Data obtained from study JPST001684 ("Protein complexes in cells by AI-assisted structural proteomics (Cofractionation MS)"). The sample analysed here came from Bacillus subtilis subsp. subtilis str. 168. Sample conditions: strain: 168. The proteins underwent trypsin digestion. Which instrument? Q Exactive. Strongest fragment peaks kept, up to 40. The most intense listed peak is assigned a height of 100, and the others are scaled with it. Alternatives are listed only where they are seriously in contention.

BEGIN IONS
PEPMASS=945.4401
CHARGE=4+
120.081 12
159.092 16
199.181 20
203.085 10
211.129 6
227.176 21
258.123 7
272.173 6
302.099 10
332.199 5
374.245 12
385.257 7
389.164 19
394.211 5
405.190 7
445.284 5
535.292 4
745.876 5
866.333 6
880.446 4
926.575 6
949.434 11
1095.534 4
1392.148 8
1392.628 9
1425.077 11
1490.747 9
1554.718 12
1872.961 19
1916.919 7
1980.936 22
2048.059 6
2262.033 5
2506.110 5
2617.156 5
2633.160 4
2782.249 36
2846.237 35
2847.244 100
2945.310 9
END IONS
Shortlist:
1. ILFAWMAVPDQDEGSHPTIDC[+71.0371]HWIHC[+71.0371]M[+15.9949]TLPR as its M+1 isotope: 0.75
2. ILFAWMAVPDQDEGSHPTIDC[+71.0371]HW[+15.9949]IHC[+71.0371]MTLPR as its M+1 isotope: 0.10
The site of the modification is ambiguous.
Measured neutral mass: 3777.731 Da (M+1 peak)
Marked peaks (top candidate): y23 isotope = 2847.244 | y23-CH4SO = 2782.249 | y23 = 2846.237 | y15 = 1980.936 | b2 = 227.176 | a2 = 199.181 | int. AWM = 389.164 | W immonium = 159.092 | b3 = 374.245 | F immonium = 120.081 | y11 = 1554.718 | y23+++ = 949.434 | int. DEG = 302.099 | y24 = 2945.310 | int. FAW = 405.190 | y3 = 385.257 | y2 = 272.173 | b4 = 445.284 | y21-NH3 = 2617.156 | y20 = 2506.110 | int. LFA = 332.199 | y18 = 2262.033 | y7-CH4SO = 880.446